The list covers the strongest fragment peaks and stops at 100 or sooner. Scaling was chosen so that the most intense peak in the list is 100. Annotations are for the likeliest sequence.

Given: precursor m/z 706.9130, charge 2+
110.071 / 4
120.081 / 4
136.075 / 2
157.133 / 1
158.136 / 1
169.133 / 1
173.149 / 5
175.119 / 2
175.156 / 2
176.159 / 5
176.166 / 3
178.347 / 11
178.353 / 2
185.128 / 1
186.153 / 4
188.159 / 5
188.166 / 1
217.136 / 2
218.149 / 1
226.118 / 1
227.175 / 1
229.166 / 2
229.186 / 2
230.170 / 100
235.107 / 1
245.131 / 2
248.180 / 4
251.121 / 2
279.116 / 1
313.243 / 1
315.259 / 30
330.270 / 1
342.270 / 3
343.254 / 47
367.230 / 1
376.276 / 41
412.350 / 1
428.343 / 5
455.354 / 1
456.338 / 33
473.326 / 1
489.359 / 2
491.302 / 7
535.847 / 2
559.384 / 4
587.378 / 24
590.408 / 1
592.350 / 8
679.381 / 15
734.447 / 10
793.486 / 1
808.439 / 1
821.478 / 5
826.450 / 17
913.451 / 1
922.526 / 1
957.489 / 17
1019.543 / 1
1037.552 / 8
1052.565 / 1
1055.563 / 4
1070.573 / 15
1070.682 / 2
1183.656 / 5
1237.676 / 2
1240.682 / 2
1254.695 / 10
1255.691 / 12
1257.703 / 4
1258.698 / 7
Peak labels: 376.276: y1 +K(tmt) | 491.302: y2 +D | 592.350: y3 +T | 679.381: y4 +S | 826.450: y5 +F | 957.489: y6 +M | 1070.573: y7 +I | 343.254: b1 +(tmt)-I | 456.338: b2 +I | 587.378: b3 +M | 734.447: b4 +F | 821.478: b5 +S | 922.526: b6 +T | 1037.552: b7 +D | 808.439: y5-H2O | 1052.565: y7-H2O | 1019.543: b7-H2O | 315.259: a1 | 428.343: a2 | 559.384: a3 | 793.486: a5 | 217.136: int(IM-CO) | 235.107: int(FS) | 245.131: int(IM) | 251.121: int(MF-CO) | 279.116: int(MF) | 120.081: F immonium | 230.170: tag ion
Candidates, best first: {"(tmt)-IIMFSTDK(tmt)": 0.99}
PTMs: a TMT 6/10/11-plex tag on the N-terminus and a TMT 6/10/11-plex tag on K8
Calculated mass: 1411.8151 Da
Error: -2.6 ppm
Matched intensity: 76%
Bonds covered: 7 of 7
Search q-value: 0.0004
Termini: one end was not made by the enzyme
Stretches of unproven order: none

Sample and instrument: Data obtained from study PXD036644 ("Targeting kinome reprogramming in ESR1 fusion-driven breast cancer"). The study's record names Homo sapiens and Mus musculus. The study profiles proteome, phosphoproteome and enriched kinome of estrogen receptor-positive breast cancer patient-derived xenograft tumors, including ESR1 fusion-driven models, to find kinase reprogramming that could be targeted. Tumors were compared in multiplexed TMT experiments with deep fractionation and by targeted kinobead assays. Sample conditions: material: patient-derived xenograft tumor; clinical group: ER-positive breast cancer; fraction: 04. The enzyme used for digestion was trypsin. Fragmentation was carried out by HCD, with LTQ Orbitrap as the instrument.